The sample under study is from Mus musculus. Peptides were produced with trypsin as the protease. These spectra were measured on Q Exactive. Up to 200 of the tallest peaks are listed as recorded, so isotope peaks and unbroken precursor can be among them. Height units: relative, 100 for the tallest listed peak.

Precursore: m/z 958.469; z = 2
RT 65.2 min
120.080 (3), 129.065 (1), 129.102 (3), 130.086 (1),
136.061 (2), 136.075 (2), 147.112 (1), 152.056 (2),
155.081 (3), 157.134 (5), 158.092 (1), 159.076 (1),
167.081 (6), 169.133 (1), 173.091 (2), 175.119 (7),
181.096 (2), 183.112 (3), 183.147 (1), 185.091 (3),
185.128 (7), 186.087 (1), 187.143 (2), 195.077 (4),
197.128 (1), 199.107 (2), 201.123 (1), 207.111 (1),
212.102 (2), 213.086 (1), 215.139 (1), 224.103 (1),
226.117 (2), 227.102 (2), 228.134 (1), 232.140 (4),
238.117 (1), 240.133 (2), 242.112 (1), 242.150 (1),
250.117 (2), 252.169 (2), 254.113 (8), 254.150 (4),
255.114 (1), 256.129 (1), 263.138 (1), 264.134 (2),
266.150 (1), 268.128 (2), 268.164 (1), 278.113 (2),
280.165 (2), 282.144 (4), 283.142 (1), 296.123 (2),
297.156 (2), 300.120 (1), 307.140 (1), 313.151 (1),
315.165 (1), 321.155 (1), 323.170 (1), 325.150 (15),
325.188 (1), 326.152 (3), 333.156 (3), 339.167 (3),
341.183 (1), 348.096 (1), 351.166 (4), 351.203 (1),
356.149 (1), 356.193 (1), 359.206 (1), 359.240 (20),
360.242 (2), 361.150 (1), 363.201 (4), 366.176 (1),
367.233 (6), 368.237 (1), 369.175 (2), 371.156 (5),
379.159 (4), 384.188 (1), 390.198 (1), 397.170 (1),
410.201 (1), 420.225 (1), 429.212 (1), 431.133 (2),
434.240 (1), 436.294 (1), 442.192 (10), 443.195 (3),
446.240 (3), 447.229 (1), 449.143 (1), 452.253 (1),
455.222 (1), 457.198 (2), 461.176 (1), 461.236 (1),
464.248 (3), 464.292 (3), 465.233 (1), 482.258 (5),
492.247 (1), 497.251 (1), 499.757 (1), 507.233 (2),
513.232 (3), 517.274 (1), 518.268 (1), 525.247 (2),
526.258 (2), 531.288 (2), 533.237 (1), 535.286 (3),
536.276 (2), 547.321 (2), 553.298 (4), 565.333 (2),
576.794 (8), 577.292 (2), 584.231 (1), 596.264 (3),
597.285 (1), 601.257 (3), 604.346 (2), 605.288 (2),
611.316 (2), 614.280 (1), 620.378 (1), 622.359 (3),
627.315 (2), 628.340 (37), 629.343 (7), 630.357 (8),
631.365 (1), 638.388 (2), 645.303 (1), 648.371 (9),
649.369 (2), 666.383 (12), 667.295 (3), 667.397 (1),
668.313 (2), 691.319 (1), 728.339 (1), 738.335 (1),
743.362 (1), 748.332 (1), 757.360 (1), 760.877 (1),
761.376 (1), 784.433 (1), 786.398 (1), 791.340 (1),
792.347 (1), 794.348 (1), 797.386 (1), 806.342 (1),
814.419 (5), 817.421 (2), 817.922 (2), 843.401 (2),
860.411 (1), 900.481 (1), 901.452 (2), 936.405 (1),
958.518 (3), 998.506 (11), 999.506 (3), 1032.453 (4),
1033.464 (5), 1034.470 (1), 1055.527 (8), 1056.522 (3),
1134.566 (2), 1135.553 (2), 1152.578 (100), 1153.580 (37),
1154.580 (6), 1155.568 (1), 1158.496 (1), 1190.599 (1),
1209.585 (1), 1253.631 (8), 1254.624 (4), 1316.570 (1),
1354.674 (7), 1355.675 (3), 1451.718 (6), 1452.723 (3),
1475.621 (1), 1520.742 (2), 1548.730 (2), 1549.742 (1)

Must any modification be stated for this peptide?
Yes, the following: phosphorylation on S4.

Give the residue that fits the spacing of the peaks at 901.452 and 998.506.
Spacing 97.054 -> proline (P), residue mass 97.053.

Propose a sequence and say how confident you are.
1) LAIS(+79.97)PTTPGPSWPGDALR, probability 99%

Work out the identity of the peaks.
- int PG, 155.081
- a2, 157.134
- y1-NH3, 158.092
- int PS-H2O, 167.081
- y1, 175.119
- int PT-H2O, 181.096
- int PS, 185.091
- b2, 185.128
- int PT, 199.107
- int GPS-H2O, 224.103
- int TPG-H2O, 238.117
- int GPS, 242.112
- int TPG, 256.129
- int PGPS, 339.167
- y3, 359.240
- y3 13C, 360.242
- b4-H3PO4, 367.233
- b4-H3PO4 13C, 368.237
- y9++, 499.757
- int PGPSW, 525.247
- y5, 531.288
- b6-H3PO4, 565.333
- y11++, 576.794
- y11++ 13C, 577.292
- y6-NH3, 611.316
- y12++, 627.315
- y6, 628.340
- y6 13C, 629.343
- b6-H2O, 645.303
- b7-H3PO4, 666.383
- y15-H3PO4++, 760.877
- y15-H3PO4++ 13C, 761.376
- y7-NH3, 797.386
- y7, 814.419
- y16-H3PO4++, 817.421
- y16-H3PO4++ 13C, 817.922
- b8-H2O, 843.401
- y8, 901.452
- y9, 998.506
- y9 13C, 999.506
- y10, 1055.527
- y10 13C, 1056.522
- y11-H2O, 1134.566
- y11-NH3, 1135.553
- y11, 1152.578
- y11 13C, 1153.580
- y11 13C2, 1154.580
- y12, 1253.631
- y12 13C, 1254.624
- y13, 1354.674
- y13 13C, 1355.675
- y14, 1451.718
- y14 13C, 1452.723
- y15-H3PO4, 1520.742

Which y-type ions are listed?
y1, y3, y5, y6, y7, y8, y9, y10, y11, y12, y13 and y14.

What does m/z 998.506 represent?
The peak at m/z 998.506 is y9: the last 9 residues (PSWPGDALR), charge 1+.

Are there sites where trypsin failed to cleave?
No.